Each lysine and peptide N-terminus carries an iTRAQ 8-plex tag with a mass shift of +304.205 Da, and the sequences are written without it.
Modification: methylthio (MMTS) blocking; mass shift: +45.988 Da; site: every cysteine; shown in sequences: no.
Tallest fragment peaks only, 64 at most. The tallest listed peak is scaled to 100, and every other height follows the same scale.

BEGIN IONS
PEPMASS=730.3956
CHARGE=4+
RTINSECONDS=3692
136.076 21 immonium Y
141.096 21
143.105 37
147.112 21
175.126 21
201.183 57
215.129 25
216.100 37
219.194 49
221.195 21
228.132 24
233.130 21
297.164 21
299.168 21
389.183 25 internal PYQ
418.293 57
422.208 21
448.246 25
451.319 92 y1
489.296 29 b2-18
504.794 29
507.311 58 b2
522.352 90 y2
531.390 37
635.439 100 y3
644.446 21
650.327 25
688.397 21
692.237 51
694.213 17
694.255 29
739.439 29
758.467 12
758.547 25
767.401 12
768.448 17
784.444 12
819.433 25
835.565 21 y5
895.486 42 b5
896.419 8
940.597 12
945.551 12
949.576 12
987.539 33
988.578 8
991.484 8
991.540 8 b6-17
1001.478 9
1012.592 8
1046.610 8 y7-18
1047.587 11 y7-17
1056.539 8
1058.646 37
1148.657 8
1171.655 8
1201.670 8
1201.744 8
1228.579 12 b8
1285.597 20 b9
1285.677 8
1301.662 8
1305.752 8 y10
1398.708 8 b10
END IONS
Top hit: TTPYQIACGISQGLADNTVIAK 90%
Modified residues: only the fixed ones | Molecular formula: C113[13C]14H212N32[15N]2O39S2 | Precursor error: +1.0 ppm | Backbone bonds with an ion: 10 of 21 | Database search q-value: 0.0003 | Source protein: Threonine--tRNA ligase 1, cytoplasmic (TARS1, P26639) | Position in protein: 100-121 | Taxon: Homo sapiens | Order not shown by the fragments: T1-T2, P3-Q5, I6-C8, S11-Q12, G13-N17, T18-V19

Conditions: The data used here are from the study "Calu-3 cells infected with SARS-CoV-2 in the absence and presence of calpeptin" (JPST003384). Species of origin: Homo sapiens. The study examines how the proteome of the human lung adenocarcinoma cell line Calu-3 changes on SARS-CoV-2 infection. Infection was done with and without calpeptin, a cysteine protease inhibitor that acts on the viral protease Mpro and on host cathepsin L and calpain. Each sample was fractionated, apparently by cation exchange, and the fractions were analysed by LC-MS/MS. Cell lysate proteins digested and fractionated (apparently cation exchange, CEX fractions); 85 min LC gradient on a TripleTOF 5600. Digest: trypsin. Instrument used: TripleTOF 5600.